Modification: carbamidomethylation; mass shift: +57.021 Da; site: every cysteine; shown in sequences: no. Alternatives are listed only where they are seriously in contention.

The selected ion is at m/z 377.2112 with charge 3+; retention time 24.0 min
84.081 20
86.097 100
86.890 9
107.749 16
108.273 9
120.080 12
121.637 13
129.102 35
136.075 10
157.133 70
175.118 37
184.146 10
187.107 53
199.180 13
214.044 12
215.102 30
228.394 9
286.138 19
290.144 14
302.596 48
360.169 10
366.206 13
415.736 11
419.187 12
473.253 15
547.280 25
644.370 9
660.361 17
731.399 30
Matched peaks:
imm. K-NH3 84.081
imm. L/I 86.097
a2 157.133
y1 175.118
internal DV-CO 187.107
internal DV 215.102
internal DVA 286.138
y2 290.144
y6++ 366.206
y7++ 415.736
y3 419.187
y8++ 473.253
y4 547.280
y5 660.361
y6 731.399
Call: ALDVALKEDR
Estimated probability: 99%
Competing matches: nothing close
Modifications: none
Formula: C48H84N14O17
Calculated mass: 1128.6139 Da
Share of listed intensity explained: 69%
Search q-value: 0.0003
Protein: Protein transport protein SEC31 (ASPBRDRAFT_39048, A0A1L9UYA8)
Position in protein: 568-577
Organism: Aspergillus brasiliensis

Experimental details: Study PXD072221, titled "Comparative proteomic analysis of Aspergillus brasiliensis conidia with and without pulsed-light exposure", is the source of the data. The sample material stems from Aspergillus brasiliensis CBS 101740. The sample: strain: CBS 101740; material: conidia; treatment: untreated control; dose: 0 J/cm2. Digestion protease: trypsin. Instrument = Q Exactive HF.